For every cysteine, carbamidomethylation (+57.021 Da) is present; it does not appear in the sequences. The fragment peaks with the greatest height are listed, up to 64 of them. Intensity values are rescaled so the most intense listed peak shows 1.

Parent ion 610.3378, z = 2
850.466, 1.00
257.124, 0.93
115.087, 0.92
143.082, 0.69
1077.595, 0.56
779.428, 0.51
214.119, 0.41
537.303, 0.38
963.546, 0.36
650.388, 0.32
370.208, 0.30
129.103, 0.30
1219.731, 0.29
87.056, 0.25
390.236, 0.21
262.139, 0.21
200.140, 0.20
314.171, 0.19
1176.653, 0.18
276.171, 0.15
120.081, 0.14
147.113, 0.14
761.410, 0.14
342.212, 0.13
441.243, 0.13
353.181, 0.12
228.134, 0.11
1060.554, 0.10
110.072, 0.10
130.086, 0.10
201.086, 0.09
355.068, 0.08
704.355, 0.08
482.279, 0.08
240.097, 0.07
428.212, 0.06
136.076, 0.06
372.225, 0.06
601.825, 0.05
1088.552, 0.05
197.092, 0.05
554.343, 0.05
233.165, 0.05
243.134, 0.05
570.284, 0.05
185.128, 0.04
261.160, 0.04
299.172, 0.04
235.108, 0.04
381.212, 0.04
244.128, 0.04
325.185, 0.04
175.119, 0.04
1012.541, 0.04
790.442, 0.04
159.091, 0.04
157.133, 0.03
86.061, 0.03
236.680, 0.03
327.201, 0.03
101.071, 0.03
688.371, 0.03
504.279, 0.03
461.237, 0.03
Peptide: [Carbamyl]-VNLAELFKDK [favoured]
Observed mass: 1218.661 Da
What each peak is: 87.056 [Imm-N], 115.087 [a1+], 120.081 [Imm-F], 129.103 [y1-H2O+], 130.086 [y1-NH3+], 143.082 [b1+], 147.113 [y1+], 157.133 [int. LA-CO], 185.128 [int. LA], 200.140 [int. NL-CO], 201.086 [int. AE], 228.134 [int. NL], 233.165 [int. LF-CO], 240.097 [b2-NH3+], 243.134 [int. EL], 244.128 [y2-H2O+], 257.124 [b2+], 261.160 [int. LF], 262.139 [y2+], 276.171 [int. FK], 299.172 [int. NLA], 314.171 [int. LAE], 342.212 [a3+], 353.181 [b3-NH3+], 370.208 [b3+], 372.225 [y3-H2O+], 381.212 [y6-H2O++], 390.236 [y3+], 428.212 [int. NLAE], 441.243 [b4+], 461.237 [int. AELF], 482.279 [y8++], 504.279 [int. LFKD], 537.303 [y4+], 570.284 [b5+], 601.825 [precursor-NH3++], 650.388 [y5+], 761.410 [y6-H2O+], 779.428 [y6+], 850.466 [y7+], 963.546 [y8+], 1060.554 [y9-NH3+], 1077.595 [y9+]

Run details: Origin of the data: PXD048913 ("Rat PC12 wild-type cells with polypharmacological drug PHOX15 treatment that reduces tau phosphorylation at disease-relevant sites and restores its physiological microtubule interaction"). The sample originates from Rattus norvegicus. The study tests whether the 2-phenyloxazole compound PHOX15, which inhibits tau aggregation and the tau kinases GSK3β and Cdk5, changes protein levels and phosphorylation in neuronal cells. Neuronally differentiated rat PC12 cells were treated with PHOX15 or DMSO carrier and analysed by label-free proteomics and TiO2-enriched phosphoproteomics. Digest: trypsin. The mass spectrometer was Q Exactive.